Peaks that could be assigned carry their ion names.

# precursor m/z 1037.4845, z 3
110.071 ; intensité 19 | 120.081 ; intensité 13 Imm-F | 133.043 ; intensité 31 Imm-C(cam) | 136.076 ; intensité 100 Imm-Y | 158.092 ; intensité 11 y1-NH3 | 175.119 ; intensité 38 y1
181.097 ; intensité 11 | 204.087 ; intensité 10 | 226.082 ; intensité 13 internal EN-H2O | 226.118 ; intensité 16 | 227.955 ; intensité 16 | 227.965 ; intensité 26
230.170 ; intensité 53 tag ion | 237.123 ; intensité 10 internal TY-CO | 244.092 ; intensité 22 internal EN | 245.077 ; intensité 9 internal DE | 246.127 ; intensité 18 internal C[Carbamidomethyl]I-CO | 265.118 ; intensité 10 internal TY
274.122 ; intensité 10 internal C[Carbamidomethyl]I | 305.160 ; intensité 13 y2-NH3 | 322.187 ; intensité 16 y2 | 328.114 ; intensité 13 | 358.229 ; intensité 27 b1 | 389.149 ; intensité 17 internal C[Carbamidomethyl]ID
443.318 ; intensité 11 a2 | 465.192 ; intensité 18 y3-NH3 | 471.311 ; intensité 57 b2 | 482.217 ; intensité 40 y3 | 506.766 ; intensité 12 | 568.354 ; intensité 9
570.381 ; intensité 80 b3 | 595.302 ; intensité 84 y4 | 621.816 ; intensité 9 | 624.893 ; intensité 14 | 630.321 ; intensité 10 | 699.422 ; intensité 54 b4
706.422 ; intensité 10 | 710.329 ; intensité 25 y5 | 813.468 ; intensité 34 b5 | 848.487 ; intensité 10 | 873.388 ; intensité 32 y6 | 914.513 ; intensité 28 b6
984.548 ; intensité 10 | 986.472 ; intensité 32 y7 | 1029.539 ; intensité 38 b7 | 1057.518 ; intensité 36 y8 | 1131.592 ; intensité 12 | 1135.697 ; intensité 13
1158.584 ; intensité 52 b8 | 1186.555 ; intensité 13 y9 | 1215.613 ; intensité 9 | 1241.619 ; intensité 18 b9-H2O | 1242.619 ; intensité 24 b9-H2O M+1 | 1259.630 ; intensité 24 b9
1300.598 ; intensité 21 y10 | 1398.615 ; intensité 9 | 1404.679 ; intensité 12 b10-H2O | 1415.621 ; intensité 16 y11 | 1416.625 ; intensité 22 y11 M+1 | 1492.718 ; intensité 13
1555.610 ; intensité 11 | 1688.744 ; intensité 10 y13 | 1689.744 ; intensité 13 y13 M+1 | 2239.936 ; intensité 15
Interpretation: [TMT6plex]-QLVENTDETYC[Carbamidomethyl]IDNEALYDIC[Carbamidomethyl]FR 99%
Mods: a TMT 6/10/11-plex tag on the N-terminus, carbamidomethylation on C11 and carbamidomethylation on C21
Chemical formula: C131[13C]4H205N32[15N]O47S2
Calculated monoisotopic mass: 3109.4212 Da
Intensity explained: 81%
Cleavages seen: 21 of 22
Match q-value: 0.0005
Observed mass: 3109.432 Da
Termini: one end was not made by the enzyme

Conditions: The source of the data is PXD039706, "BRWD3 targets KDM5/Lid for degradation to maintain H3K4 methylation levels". Material from Drosophila melanogaster was analysed. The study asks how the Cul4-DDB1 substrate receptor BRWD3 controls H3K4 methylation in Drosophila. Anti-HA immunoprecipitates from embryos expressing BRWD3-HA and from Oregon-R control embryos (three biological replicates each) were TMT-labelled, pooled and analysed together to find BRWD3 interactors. Sample conditions: material: embryos; time: 18-24 h after egg laying; extract: anti-HA immunoprecipitation; mixed conditions: BRWD3-HA IP and Oregon-R control IP, 3 replicates each. Proteins were proteolysed with trypsin. MS instrument: Orbitrap Fusion | fragmentation: HCD.